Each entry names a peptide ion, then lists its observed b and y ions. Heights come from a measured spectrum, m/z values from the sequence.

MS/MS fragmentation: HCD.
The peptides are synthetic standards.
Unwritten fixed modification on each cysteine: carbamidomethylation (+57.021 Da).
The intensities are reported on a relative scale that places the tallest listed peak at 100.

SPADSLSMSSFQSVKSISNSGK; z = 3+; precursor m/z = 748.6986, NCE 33
[147.113,79] y1
[185.092,74] b2
[204.134,21] y2
[256.129,47] b3
[291.166,32] y3
[371.156,32] b4
[405.209,26] y4
[458.188,21] b5
[492.241,53] y5
[571.272,32] b6
[684.859,26] y13(2+)
[692.357,58] y7
[728.376,42] y14(2+)
[793.896,42] y15(2+)
[820.452,74] y8
[837.412,100] y16(2+)
[893.954,32] y17(2+)
[937.470,42] y18(2+)
[994.983,58] y19(2+)
[1006.553,68] y10
[1030.502,53] y20(2+)
[1134.611,26] y11
[1455.744,21] y14

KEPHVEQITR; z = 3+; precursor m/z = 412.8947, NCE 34
[175.119,61] y1
[246.632,21] b4(2+)
[258.145,4] b2
[276.167,25] y2
[296.166,4] b5(2+)
[355.198,3] b3
[360.687,8] b6(2+)
[389.251,34] y3
[441.743,78] y7(2+)
[481.259,6] b8(2+)
[490.270,53] y8(2+)
[492.257,34] b4
[517.309,60] y4
[554.791,10] y9(2+)
[646.352,100] y5
[745.420,53] y6
[882.479,10] y7

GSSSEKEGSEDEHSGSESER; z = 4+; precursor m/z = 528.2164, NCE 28
[145.061,13] b2
[175.119,3] y1
[391.194,4] y3
[444.694,4] y8(2+)
[450.180,3] y12(3+)
[509.215,13] y9(2+)
[554.899,9] y15(3+)
[566.729,9] y10(2+)
[597.914,11] y16(3+)
[607.268,3] y5
[626.924,40] y17(3+)
[631.250,6] y11(2+)
[655.935,100] y18(3+)
[664.290,8] y6
[674.766,5] y12(2+)
[703.277,14] y13(2+)
[751.322,10] y7
[767.798,12] y14(2+)
[831.846,4] y15(2+)
[896.367,2] y16(2+)

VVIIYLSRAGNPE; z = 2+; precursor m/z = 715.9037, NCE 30
[148.060,3] y1
[199.144,60] b2
[245.113,100] y2
[312.228,49] b3
[359.156,4] y3
[425.312,11] b4
[487.215,2] y5
[588.376,6] b5
[643.316,10] y6
[730.348,30] y7
[843.432,34] y8
[944.593,10] b8
[1006.495,67] y9
[1015.630,4] b9
[1072.651,6] b10
[1119.579,35] y10
[1186.694,43] b11
[1232.663,20] y11

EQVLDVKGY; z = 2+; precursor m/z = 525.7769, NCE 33
[182.081,17] y1
[239.103,12] y2
[258.108,64] b2
[347.692,4] y6(2+)
[357.177,12] b3
[367.198,100] y3
[397.226,3] y7(2+)
[466.266,61] y4
[581.293,84] y5
[585.288,1] b5
[694.377,81] y6
[793.445,44] y7
[869.473,1] b8

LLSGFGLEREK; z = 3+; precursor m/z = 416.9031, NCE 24
[147.113,2] y1
[227.175,8] b2
[366.206,3] y6(2+)
[432.257,3] y3
[439.740,10] y7(2+)
[468.251,10] y8(2+)
[511.767,100] y9(2+)
[561.299,6] y4
[568.309,29] y10(2+)
[674.383,4] y5
[731.405,16] y6
[878.473,2] y7
[935.495,2] y8

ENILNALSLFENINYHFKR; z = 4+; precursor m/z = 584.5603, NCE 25
[175.119,4] y1
[244.093,4] b2
[357.177,4] b3
[432.727,3] y6(2+)
[450.282,2] y3
[456.567,10] y10(3+)
[489.269,3] y7(2+)
[494.261,8] y11(3+)
[523.272,5] y12(3+)
[546.291,15] y8(2+)
[560.967,1] y13(3+)
[584.304,16] b5
[587.341,2] y4
[610.812,37] y9(2+)
[655.341,30] b6
[684.346,100] y10(2+)
[740.888,23] y11(2+)
[750.405,4] y5
[768.425,3] b7
[784.404,94] y12(2+)
[840.946,9] y13(2+)
[855.457,4] b8
[864.448,5] y6
[876.465,5] y14(2+)
[933.487,5] y15(2+)
[968.541,2] b9
[990.029,3] y16(2+)
[1091.574,2] y8

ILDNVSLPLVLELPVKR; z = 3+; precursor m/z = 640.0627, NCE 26
[175.119,4] y1
[227.175,44] b2
[250.171,1] y4(2+)
[306.713,3] y5(2+)
[342.202,14] b3
[427.777,4] y7(2+)
[456.245,7] b4
[477.311,4] y8(2+)
[499.335,21] y4
[555.314,13] b5
[582.379,80] y10(2+)
[612.419,10] y5
[638.921,19] y11(2+)
[642.346,3] b6
[682.437,100] y12(2+)
[731.971,18] y13(2+)
[741.462,15] y6
[755.430,2] b7
[788.993,21] y14(2+)
[846.506,91] y15(2+)
[852.483,4] b8
[854.546,20] y7
[903.048,19] y16(2+)
[953.614,7] y8
[965.567,2] b9
[1064.635,1] b10
[1066.698,2] y9
[1163.751,32] y10
[1276.835,1] y11
[1363.867,3] y12